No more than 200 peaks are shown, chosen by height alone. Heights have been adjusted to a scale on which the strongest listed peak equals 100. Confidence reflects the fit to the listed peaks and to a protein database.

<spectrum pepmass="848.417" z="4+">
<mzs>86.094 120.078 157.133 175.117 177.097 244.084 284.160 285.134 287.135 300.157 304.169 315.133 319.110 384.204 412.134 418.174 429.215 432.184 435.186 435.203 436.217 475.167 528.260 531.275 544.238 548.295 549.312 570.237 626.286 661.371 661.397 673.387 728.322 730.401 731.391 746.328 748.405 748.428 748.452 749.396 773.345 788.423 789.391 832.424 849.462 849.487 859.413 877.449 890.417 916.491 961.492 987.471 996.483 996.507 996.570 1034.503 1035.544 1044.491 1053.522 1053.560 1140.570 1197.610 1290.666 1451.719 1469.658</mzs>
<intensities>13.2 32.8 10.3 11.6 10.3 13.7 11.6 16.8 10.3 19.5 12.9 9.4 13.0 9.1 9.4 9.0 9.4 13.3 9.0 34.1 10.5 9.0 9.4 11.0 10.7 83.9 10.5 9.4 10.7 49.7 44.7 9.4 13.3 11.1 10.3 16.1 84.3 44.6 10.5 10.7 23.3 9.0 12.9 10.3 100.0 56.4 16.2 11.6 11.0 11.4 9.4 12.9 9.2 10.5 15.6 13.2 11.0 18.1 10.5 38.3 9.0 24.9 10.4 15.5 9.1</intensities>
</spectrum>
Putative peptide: LADQC[Carbamidomethyl]TGLQGFLVFHSFGGGTGSGFTSLLMER
Probability: 90%
Alternative assignments: n/a
Formula: C150H228N40O46S2 | Intensity explained: 49% | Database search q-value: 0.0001 | Order not fixed by the main ion series: L1-D3, Q4-G7, F11-T21, F25-T26
Assignments: 175.117 is y1 | 304.169 is y2 | 435.203 is y3 | 548.295 is y4 | 661.371 is y5 | 748.405 is y6 | 996.507 is y8 | 1053.522 is y9 | 1140.570 is y10 | 1197.610 is y11 | 300.157 is b3 | 746.328 is b7 | 859.413 is b8 | 987.471 is b9 | 1044.491 is b10 | 287.135 is y2-NH3 | 418.174 is y3-NH3 | 730.401 is y6-H2O | 731.391 is y6-NH3 | 832.424 is y7-NH3 | 1035.544 is y9-H2O | 1451.719 is y15-H2O | 570.237 is b5-H2O | 157.133 is a2 | 285.134 is FH internal | 315.133 is ADQ internal | 319.110 is C[Carbamidomethyl]TG internal | 384.204 is VFH internal | 86.094 is imm L/I | 120.078 is imm F

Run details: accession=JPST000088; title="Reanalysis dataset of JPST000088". organism=Homo sapiens. Peptides were generated by digestion with trypsin. Measurements were performed with TripleTOF 5600 as the instrument.